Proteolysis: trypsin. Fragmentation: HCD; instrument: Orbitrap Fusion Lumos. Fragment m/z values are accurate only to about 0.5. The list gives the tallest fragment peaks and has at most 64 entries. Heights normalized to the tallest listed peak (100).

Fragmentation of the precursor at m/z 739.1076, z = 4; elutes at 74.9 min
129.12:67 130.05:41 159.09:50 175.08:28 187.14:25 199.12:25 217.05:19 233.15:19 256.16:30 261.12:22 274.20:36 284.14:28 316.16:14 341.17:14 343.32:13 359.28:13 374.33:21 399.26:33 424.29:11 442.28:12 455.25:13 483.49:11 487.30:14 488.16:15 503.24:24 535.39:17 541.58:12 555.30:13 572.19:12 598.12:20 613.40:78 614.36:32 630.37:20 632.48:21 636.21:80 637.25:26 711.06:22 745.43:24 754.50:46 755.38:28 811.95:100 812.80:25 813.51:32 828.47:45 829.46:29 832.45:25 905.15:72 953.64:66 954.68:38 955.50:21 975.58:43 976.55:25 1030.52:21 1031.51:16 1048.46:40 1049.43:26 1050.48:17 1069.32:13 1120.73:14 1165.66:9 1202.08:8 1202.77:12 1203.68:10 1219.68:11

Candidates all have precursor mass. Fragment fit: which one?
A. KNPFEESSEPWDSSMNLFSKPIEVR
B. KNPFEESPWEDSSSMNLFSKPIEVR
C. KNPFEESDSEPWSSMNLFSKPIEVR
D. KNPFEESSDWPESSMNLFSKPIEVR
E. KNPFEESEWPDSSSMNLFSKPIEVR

(A)
b and y ions that find a matching peak: 21 for A, 15 for B, 17 for C, 15 for D and 15 for E.

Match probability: 99%
Peak annotations:
- W immonium, 159.09
- y1, 175.08
- y2-18, 256.16
- y2, 274.20
- b4, 487.30
- y5, 613.40
- y5+i, 614.36
- y16^3, 636.21
- y12^2, 711.06
- b6 or y13-18^2, 745.43
- y13^2, 754.50
- y14^2, 811.95
- b21^3, 813.51
- y7, 828.47
- y7+i, 829.46
- b7, 832.45
- y15^2, 905.15
- y16^2, 953.64
- y8, 975.58
- y8+i, 976.55
- b9-18, 1030.52
- b9-18+i, 1031.51
- b9, 1048.46
- b9+i, 1049.43
- y10, 1202.77
- y10+i, 1203.68
- b21^2, 1219.68